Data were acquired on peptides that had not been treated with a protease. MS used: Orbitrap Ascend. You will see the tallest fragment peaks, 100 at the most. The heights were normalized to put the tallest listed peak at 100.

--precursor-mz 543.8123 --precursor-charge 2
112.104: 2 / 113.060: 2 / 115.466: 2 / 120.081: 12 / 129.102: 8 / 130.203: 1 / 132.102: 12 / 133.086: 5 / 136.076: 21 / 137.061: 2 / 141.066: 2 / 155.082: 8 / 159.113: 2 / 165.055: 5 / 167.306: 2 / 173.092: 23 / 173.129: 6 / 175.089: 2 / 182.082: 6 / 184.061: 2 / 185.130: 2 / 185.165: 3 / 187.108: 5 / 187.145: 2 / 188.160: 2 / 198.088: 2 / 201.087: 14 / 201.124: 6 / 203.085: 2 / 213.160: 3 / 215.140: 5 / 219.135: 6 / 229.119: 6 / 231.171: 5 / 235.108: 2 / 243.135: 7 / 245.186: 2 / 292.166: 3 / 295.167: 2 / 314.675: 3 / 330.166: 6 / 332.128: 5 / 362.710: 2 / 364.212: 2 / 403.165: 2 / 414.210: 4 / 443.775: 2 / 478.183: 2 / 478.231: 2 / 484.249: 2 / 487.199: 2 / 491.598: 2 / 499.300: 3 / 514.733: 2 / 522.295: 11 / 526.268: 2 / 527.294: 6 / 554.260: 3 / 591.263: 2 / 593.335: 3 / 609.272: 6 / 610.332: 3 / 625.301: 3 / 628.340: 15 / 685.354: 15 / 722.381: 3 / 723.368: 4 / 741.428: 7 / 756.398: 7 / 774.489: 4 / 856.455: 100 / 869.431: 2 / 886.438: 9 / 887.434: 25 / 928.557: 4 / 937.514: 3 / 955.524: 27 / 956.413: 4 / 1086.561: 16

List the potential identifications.
REQITLDVL
ID confidence: 99%

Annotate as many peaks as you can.
y1	132.102
y2-H2O	213.160
y2	231.171
b5^2	314.675
TLD internal	330.166
b3	414.210
a4	499.300
b4	527.294
b5-H2O	610.332
b5	628.340
b6	741.428
b7	856.455
b8-H2O	937.514
b8	955.524
Probable second peptide in the scan: AEMAYKDFL [z=2] - b2 201.087, b3 332.128, b4 403.165, y4 522.295, y5 685.354, y6 756.398, y7 887.434